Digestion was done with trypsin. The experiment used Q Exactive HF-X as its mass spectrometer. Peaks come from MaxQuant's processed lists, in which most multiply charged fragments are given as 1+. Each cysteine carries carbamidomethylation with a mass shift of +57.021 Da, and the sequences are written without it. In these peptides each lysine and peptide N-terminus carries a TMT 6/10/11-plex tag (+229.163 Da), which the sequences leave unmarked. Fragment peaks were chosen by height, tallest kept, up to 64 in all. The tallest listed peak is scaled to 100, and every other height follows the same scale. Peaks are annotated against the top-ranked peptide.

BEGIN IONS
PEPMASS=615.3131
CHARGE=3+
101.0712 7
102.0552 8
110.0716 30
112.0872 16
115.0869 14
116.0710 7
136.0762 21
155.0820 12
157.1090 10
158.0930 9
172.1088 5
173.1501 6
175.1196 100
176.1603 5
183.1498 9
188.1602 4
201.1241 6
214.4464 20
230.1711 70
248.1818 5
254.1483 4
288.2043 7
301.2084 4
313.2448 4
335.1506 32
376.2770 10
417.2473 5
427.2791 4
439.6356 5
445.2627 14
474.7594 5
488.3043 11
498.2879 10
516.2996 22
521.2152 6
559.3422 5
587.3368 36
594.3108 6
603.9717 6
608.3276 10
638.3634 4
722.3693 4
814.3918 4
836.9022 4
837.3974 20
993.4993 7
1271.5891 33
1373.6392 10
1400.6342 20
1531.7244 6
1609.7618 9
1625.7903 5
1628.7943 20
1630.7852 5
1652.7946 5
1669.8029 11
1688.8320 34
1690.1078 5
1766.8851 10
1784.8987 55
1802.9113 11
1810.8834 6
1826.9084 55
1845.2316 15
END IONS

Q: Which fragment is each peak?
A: y1 = 175.1196 | intact tag = 230.1711 | b8 = 1271.5891 | Y immonium = 136.0762 | b5 = 837.3974 | b9 = 1400.6342 | R-17 immonium = 112.0872 | b2 = 445.2627 | b3 = 608.3276 | y1-18 = 157.1090 | y1-17 = 158.0930 | E immonium = 102.0552 | b6 = 993.4993 | b11-17 = 1652.7946 | b4 = 722.3693 | y3-17 = 427.2791

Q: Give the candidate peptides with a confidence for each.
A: TNYNDRYDEIRR
Posterior probability: 0.99